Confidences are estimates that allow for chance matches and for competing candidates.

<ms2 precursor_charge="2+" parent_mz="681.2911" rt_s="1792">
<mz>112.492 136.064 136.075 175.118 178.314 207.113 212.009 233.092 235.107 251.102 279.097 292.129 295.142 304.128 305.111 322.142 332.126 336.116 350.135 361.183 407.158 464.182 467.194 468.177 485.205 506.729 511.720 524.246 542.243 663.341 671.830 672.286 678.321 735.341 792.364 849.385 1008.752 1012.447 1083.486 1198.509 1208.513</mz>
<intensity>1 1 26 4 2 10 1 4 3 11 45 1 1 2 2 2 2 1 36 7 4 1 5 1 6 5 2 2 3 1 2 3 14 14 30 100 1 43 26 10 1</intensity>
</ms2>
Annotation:
y1 +R 175.118
y3 +GE 361.183
y4 +Y 524.246
y6 +PG 678.321
y7 +G 735.341
y8 +G 792.364
y9 +G 849.385
y10 +Y 1012.447
y10++ 506.729
y11 +A 1083.486
y11++ 542.243
y12 +D 1198.509
b2 +YD 279.097
b3 +A 350.135
b3-H2O 332.126
a2 251.102
a3 322.142
precursor-H2O++ 672.286
AY-CO internal 207.113
AY internal 235.107
AYG internal 292.129
DAYG internal 407.158
Y immonium 136.075
Ranked matches:
1. YDAYGGGPGYGER (confidence 99%)
PTMs: none
Mass error: -0.5 ppm
Intensity explained: 92%
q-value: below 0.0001
Order taken from the database: P8-G9, G11-E12

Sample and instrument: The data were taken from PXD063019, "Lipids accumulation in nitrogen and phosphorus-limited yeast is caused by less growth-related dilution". The study covers Yarrowia lipolytica and Rhodotorula toruloides. Recorded for this sample: strain: IFO0880; material: cells; method: label-free data-dependent acquisition, Orbitrap Fusion Lumos. Protease used: trypsin. Dissociation method: HCD.